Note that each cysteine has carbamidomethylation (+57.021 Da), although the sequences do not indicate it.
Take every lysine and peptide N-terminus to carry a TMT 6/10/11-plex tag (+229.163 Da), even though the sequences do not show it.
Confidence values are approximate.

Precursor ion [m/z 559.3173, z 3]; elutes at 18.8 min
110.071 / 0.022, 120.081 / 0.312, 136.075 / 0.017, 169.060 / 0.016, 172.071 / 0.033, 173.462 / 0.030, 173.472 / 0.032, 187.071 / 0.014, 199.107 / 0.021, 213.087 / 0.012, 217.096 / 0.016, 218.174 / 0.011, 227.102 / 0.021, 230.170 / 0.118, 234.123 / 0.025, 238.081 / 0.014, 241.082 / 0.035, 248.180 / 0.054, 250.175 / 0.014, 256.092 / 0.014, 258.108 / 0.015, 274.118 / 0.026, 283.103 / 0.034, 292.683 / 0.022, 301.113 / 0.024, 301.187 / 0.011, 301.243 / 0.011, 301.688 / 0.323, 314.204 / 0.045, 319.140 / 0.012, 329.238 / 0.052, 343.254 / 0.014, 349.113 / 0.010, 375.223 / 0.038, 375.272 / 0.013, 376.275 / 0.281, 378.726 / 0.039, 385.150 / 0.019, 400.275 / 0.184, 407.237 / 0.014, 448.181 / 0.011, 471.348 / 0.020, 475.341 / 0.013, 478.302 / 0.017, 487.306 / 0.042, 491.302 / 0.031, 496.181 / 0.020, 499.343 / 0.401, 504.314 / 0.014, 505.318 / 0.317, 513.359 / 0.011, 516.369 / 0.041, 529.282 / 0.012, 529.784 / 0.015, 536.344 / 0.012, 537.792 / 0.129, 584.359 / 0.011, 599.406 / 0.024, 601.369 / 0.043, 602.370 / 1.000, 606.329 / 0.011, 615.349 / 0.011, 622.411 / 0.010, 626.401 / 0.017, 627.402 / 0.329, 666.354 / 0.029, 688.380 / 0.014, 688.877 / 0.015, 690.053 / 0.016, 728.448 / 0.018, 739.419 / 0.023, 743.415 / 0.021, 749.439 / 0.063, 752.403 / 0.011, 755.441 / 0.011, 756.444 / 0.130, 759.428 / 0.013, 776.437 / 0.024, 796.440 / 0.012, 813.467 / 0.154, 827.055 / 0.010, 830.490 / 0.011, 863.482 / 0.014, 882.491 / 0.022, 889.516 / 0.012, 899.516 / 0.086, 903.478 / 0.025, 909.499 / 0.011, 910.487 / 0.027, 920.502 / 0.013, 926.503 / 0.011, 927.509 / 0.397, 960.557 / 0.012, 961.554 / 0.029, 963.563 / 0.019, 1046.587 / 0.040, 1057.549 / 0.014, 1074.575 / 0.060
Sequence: VAVQEGNFPEK
Confidence: near certain
Not ruled out: n/a
Modified residues: only the fixed ones
Calculated mass: 1674.9347 Da
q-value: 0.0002
From protein: Uncharacterized protein (CTHT_0013550, G0S1G8)
Protein positions: 266-276
Species: Chaetomium thermophilum
Interpreted peaks: 120.081 (imm. F), 169.060 (EG-H2O internal), 172.071 (GN internal), 187.071 (EG internal), 199.107 (PE-CO internal), 227.102 (PE internal), 230.170 (tag ion), 258.108 (QE internal), 283.103 (EGN-H2O internal), 292.683 (y3-H2O++), 301.113 (EGN internal), 301.243 (a1), 301.688 (y3++), 319.140 (GNF internal), 329.238 (b1), 375.223 (y4++), 376.275 (y1), 400.275 (b2), 448.181 (EGNF internal), 471.348 (a3), 487.306 (y2-H2O), 499.343 (b3), 505.318 (y2), 584.359 (y3-H2O), 599.406 (a4), 602.370 (y3), 627.402 (b4), 728.448 (a5), 739.419 (b5-NH3), 749.439 (y4), 756.444 (b5), 796.440 (b6-NH3), 813.467 (b6), 863.482 (y5), 899.516 (a7), 903.478 (y6-NH3), 909.499 (b7-H2O), 910.487 (b7-NH3), 920.502 (y6), 927.509 (b7), 1046.587 (a8), 1057.549 (b8-NH3), 1074.575 (b8)

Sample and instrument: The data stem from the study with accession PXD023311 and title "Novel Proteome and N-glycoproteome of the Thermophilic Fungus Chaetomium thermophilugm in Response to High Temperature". The biological material was derived from Thermochaetoides thermophila. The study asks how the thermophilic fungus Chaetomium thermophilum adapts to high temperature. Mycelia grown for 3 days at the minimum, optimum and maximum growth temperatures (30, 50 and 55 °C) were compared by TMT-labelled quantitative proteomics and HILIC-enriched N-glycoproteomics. The sample: strain: CGMCC 3.17990; material: mycelium; medium: CCM medium; time: 3 days growth; temperature: 30, 50 and 55 °C mixed in one TMT set; fraction: 15. Proteins were subjected to digestion with trypsin. The measurements used Q Exactive Plus as the mass spectrometer and HCD for fragmentation.